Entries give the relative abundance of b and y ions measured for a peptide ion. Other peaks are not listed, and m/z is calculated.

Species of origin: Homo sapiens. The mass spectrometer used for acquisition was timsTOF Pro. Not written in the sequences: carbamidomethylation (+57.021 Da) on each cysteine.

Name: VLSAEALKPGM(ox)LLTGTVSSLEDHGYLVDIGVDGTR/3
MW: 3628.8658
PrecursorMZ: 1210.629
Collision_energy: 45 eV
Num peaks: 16
333.188 341 y(3)+
448.215 548 y(4)+
500.271 341 b(5)+
571.309 524 b(6)+
604.305 268 y(6)+
604.320 767 y(11)++
684.393 950 b(7)+
717.389 268 y(7)+
812.488 634 b(8)+
923.453 707 y(17)++
931.484 573 y(9)+
1044.568 682 y(10)+
1057.574 999 b(21)++
1202.603 500 y(23)++
1401.712 122 y(13)+
1457.249 122 b(28)++

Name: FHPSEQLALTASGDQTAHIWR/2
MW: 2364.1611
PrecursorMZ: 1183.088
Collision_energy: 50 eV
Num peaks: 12
361.198 999 y(2)+
469.219 300 b(4)+
611.341 637 y(4)+
682.378 712 y(5)+
726.321 337 b(6)+
783.426 275 y(6)+
911.485 624 y(7)+
1026.512 575 y(8)+
1124.573 350 b(10)+
1342.650 300 y(12)+
1454.691 425 b(14)+
1455.734 125 y(13)+

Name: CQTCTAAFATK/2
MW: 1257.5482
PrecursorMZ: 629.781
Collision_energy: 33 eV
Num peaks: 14
248.160 614 y(2)+
289.096 858 b(2)+
319.198 409 y(3)+
390.144 614 b(3)+
466.266 747 y(4)+
537.303 999 y(5)+
550.175 189 b(4)+
608.340 551 y(6)+
709.388 606 y(7)+
793.297 102 b(7)+
869.419 732 y(8)+
970.466 559 y(9)+
1098.525 228 y(10)+
1112.450 87 b(10)+

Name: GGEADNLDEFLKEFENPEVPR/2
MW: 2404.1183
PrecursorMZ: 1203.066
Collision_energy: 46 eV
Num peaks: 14
272.172 894 y(2)+
371.240 855 y(3)+
500.283 500 y(4)+
544.200 644 b(6)+
597.336 999 y(5)+
657.284 158 b(7)+
711.378 131 y(6)+
772.311 579 b(8)+
840.421 486 y(7)+
901.353 736 b(9)+
987.489 368 y(8)+
1116.532 855 y(9)+
1161.506 657 b(11)+
1244.627 618 y(10)+

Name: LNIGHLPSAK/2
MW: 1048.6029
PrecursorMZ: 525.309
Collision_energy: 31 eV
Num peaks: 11
228.134 335 b(2)+
305.182 113 y(3)+
402.235 999 y(4)+
515.319 292 y(5)+
535.299 216 b(5)+
648.383 286 b(6)+
652.378 216 y(6)+
709.399 211 y(7)+
822.483 221 y(8)+
832.468 270 b(8)+
936.526 238 y(9)+

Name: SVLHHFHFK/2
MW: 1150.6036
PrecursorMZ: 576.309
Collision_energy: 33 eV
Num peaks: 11
294.181 623 y(2)+
431.240 610 y(3)+
437.251 363 b(4)+
574.310 999 b(5)+
578.309 843 y(4)+
715.367 661 y(5)+
721.378 791 b(6)+
852.426 675 y(6)+
858.437 143 b(7)+
965.510 285 y(7)+
1005.505 779 b(8)+

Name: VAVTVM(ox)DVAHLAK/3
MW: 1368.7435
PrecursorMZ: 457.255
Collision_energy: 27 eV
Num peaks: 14
270.181 594 b(3)+
331.234 948 y(3)+
371.229 506 b(4)+
450.734 531 y(8)++
468.293 632 y(4)+
470.297 152 b(5)+
539.330 999 y(5)+
550.792 443 y(10)++
617.333 455 b(6)+
638.398 670 y(6)+
753.425 468 y(7)+
900.461 771 y(8)+
902.465 455 b(9)+
1100.577 354 y(10)+

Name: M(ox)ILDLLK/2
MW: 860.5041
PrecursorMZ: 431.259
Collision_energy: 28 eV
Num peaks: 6
260.197 509 y(2)+
373.281 637 y(3)+
488.308 607 y(4)+
489.238 872 b(4)+
601.392 999 y(5)+
714.476 460 y(6)+

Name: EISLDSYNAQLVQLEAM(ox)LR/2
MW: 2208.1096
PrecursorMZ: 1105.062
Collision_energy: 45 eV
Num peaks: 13
435.238 622 y(3)+
443.250 420 b(4)+
506.276 536 y(4)+
635.318 825 y(5)+
645.309 999 b(6)+
748.402 724 y(6)+
876.461 622 y(7)+
922.415 622 b(8)+
975.529 217 y(8)+
993.452 145 b(9)+
1088.613 507 y(9)+
1216.672 304 y(10)+
1234.595 188 b(11)+